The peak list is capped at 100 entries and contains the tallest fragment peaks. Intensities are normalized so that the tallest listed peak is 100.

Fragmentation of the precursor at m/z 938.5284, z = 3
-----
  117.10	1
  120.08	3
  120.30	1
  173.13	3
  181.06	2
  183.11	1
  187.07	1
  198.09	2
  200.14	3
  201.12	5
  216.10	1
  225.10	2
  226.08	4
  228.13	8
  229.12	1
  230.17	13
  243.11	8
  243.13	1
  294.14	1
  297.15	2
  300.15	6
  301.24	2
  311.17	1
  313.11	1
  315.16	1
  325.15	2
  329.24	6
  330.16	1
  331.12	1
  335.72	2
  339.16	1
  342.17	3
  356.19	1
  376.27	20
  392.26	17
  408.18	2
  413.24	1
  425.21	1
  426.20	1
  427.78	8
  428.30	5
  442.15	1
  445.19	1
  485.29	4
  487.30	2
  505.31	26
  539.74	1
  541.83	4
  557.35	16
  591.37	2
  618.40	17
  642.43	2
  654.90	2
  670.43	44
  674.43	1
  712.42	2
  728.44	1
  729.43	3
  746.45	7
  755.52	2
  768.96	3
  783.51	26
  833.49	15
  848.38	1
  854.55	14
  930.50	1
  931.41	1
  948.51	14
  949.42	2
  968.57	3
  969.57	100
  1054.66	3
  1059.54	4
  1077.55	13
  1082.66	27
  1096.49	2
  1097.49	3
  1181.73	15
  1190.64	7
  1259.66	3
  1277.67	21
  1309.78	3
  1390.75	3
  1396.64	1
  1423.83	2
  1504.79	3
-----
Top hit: [+229.1629]-VVELLADIVQNISLEDSQIEK[+229.1629] (confidence 99%)
Modifications: a TMT 6/10/11-plex tag on the N-terminus and a TMT 6/10/11-plex tag on K21
Molecular formula: C119[13C]8H215N27[15N]2O41
Monoisotopic mass: 2812.5839 Da
Precursor error: -7.3 ppm
Backbone bonds with an ion: 20 of 20
Observed mass: 2812.563 Da
Peaks accounted for:
173.13 → internal-IS-CO
183.11 → internal-IS-H2O
187.07 → internal-AD
198.09 → internal-SQ-H2O
200.14 → internal-VQ-CO
201.12 → internal-IS
216.10 → internal-SQ
228.13 → internal-VQ
229.12 → internal-VE
230.17 → tag ion
243.11 → internal-QN
243.13 → internal-EL
297.15 → internal-NIS-H2O
300.15 → internal-LAD
301.24 → a1
313.11 → internal-DSQ-H2O
315.16 → internal-NIS
329.24 → b1
330.16 → internal-SLE
331.12 → internal-DSQ
342.17 → internal-VQN
356.19 → internal-QNI
376.27 → y1
413.24 → internal-LLAD
428.30 → b2
445.19 → internal-SLED
487.30 → y2-H2O
505.31 → y2
557.35 → b3
618.40 → y3
642.43 → a4
670.43 → b4
728.44 → y4-H2O
729.43 → y4-NH3
746.45 → y4
755.52 → a5
783.51 → b5
833.49 → y5
854.55 → b6
930.50 → y6-H2O
948.51 → y6
969.57 → b7
1054.66 → a8
1059.54 → y7-H2O
1077.55 → y7
1082.66 → b8
1181.73 → b9
1190.64 → y8
1259.66 → y9-H2O
1277.67 → y9
1309.78 → b10
1390.75 → y10
1423.83 → b11
1504.79 → y11

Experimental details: The enzyme used for digestion was trypsin. These are HCD spectra.